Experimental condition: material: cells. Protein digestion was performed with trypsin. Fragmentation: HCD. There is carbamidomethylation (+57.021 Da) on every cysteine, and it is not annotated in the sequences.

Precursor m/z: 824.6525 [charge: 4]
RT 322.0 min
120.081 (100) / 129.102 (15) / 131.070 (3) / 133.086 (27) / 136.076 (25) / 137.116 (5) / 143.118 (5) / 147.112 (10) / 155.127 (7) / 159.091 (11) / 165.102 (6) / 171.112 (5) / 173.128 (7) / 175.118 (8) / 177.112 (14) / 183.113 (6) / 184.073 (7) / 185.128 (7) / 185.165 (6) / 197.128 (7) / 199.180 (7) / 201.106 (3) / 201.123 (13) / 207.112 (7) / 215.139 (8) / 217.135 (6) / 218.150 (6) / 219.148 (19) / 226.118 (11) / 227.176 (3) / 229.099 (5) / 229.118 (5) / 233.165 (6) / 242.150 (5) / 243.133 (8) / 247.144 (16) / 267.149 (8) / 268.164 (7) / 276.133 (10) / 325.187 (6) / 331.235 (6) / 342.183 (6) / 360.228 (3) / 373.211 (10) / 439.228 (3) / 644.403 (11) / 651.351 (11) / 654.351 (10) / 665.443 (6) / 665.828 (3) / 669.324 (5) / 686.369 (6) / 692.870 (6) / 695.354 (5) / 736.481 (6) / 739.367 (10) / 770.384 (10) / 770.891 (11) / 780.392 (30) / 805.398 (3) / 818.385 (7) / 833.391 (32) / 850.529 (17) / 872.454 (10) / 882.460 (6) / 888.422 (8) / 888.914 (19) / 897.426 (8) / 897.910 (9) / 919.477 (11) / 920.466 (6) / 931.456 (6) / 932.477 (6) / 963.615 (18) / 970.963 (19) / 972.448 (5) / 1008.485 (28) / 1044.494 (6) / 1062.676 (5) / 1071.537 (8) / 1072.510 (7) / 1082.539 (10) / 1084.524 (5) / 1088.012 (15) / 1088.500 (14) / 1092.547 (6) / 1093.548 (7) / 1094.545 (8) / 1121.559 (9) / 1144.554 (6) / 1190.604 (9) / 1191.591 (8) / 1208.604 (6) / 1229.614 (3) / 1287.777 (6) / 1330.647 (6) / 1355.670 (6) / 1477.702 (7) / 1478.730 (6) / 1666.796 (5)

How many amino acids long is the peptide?
Its length is 27 residues.

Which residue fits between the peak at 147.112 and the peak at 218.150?
Delta = 71.038; match: alanine (A) (residue mass 71.037).

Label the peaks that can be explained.
- 120.081: imm. F
- 833.391: y(14)++
- 780.392: b(6)
- 1008.485: b(8)
- 136.076: imm. Y
- 970.963: y(16)++
- 219.148: int(FV-CO)
- 888.914: y(15)-NH3++
- 247.144: int(FV)
- 1088.012: y(18)++
- 129.102: y(1)-H2O
- 201.123: y(2)-NH3
- 919.477: y(8)
- 651.351: b(5)
- 1082.539: y(9)
- 739.367: y(12)++
- 654.351: y(6)
- 147.112: y(1)
- 276.133: int(FQ)
- 1190.604: b(10)-H2O
- 1121.559: b(9)
- 243.133: int(EL)
- 215.139: int(EL-CO)
- 897.426: y(15)++
- 888.422: y(15)-H2O++
- 185.128: int(LA)
- 1208.604: b(10)
- 1044.494: y(17)++
- 1144.554: y(19)++
- 1330.647: y(11)
- 1355.670: b(11)
- 331.235: y(3)
- 218.150: y(2)
- 342.183: int(PML)
- 229.099: int(PM)
- 229.118: int(VE)
- 665.828: y(11)++
- 1229.614: y(10)
- 439.228: b(7)++
- 201.106: int(PM-CO)

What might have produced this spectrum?
#1 KFEFVEPMLSFFQGMFTFYHQGHELAK (confidence 0.99)

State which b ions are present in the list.
b5, b6, b7, b8, b9, b10 and b11.

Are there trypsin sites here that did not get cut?
Yes; the enzyme missed 1, after K1.

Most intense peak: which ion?
The ion observed at m/z 120.081 is imm. F. It represents the immonium ion of phenylalanine.

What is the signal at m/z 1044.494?
Peak m/z 1044.494 -> y(17)++: the last 17 residues (FFQGMFTFYHQGHELAK), charge 2+.